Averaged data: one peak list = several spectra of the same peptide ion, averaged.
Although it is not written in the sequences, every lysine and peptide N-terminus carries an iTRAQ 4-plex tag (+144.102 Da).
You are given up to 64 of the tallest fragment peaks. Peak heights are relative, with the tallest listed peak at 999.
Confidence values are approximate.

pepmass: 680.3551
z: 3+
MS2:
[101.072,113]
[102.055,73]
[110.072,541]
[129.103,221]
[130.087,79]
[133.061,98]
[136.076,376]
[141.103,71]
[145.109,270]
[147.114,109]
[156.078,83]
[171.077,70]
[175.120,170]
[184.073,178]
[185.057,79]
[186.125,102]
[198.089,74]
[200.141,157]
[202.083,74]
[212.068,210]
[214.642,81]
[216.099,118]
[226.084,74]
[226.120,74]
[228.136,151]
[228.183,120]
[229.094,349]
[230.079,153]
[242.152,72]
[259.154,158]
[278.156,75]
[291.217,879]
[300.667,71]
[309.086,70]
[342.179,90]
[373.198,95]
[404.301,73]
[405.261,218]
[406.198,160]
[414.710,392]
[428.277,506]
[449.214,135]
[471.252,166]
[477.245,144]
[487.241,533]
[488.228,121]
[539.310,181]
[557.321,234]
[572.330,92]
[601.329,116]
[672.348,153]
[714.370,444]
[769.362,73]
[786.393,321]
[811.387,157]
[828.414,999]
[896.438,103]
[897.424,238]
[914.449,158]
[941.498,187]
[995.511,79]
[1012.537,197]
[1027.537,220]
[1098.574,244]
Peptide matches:
1) NNNINNIALQNDEHK, 99%
PTMs: only the fixed ones
Elemental formula: C79[13C]6H139N27[15N]2O29
Explained intensity: 68%
Backbone bonds with an ion: 13 of 14
Order taken from the database: I4-N5
Ion assignments:
* 101.07 = imm. Q
* 102.06 = imm. E
* 110.07 = imm. H
* 145.11 = cleaved tag
* 200.14 = int NI-CO
* 202.08 = int ND-CO
* 214.64 = y2^2
* 228.14 = int NI
* 229.09 = int NN
* 230.08 = int ND
* 242.15 = int LQ
* 259.15 = b1
* 291.22 = y1
* 342.18 = int NNI
* 373.20 = b2
* 428.28 = y2
* 449.21 = y6-NH3^2
* 487.24 = b3
* 539.31 = y3-H2O
* 557.32 = y3
* 672.35 = y4
* 714.37 = b5
* 769.36 = y5-NH3
* 786.39 = y5
* 811.39 = b6-NH3
* 828.41 = b6
* 896.44 = y6-H2O
* 897.42 = y6-NH3
* 914.45 = y6
* 941.50 = b7
* 995.51 = b8-NH3
* 1012.54 = b8
* 1027.54 = y7
* 1098.57 = y8

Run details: Sample organism: Plasmodium falciparum. The peptide ions were fragmented by HCD.